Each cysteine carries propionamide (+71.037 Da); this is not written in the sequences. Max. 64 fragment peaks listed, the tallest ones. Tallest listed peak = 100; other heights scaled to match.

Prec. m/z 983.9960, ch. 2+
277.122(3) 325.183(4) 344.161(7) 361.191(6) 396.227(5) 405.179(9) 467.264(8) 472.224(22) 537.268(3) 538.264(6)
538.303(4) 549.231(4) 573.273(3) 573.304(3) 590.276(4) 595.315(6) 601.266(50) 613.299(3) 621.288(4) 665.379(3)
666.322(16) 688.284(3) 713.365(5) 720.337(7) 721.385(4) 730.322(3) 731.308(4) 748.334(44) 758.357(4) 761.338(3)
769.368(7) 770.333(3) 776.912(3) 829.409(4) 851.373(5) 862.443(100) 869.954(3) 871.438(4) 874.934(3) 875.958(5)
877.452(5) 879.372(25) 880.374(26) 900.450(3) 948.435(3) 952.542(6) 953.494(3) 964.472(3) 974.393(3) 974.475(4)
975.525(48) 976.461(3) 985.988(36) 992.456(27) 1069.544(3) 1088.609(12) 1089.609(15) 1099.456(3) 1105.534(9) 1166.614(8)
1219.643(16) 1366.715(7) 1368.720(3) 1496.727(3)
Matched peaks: 538.264 y4, 666.322 y6 +GA, 862.443 y8 +PV, 975.525 y9 +L, 1088.609 y10 +I, 1219.643 y11 +M, 1366.715 y12 +F, 344.161 b3 +[Formyl]-LAM, 472.224 b4 +Q, 601.266 b5 +E, 748.334 b6 +F, 879.372 b7 +M, 992.456 b8 +I, 1105.534 b9 +L, 730.322 b6-H2O, 731.308 b6-NH3, 573.273 a5, 720.337 a6, 851.373 a7, 405.179 int. QEF, 880.374 b7 isotope, 1089.609 y10 isotope
Candidate: [Formyl]-LAMQEFMILPVGAESFR
Probability correct: 90%
Other candidates: nothing close
Modified residues: formylation on the N-terminus
Calculated mass: 1965.9692 Da
Mass error: +4.2 ppm
Backbone bonds with an ion: 9 of 16
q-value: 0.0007
Protein: Gamma-enolase (ENO2, P09104)
Position in protein: 163-179
Stretches of unproven order: L1-M3, P10-V11, G12-A13, E14-R17

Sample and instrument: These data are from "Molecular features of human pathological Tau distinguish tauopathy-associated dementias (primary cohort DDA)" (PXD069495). Sample from Homo sapiens. Experimental condition: material: cerebral cortex; clinical group: chronic traumatic encephalopathy; extract: sarkosyl-insoluble fraction. The proteins had been digested by trypsin. Instrument used: timsTOF Pro.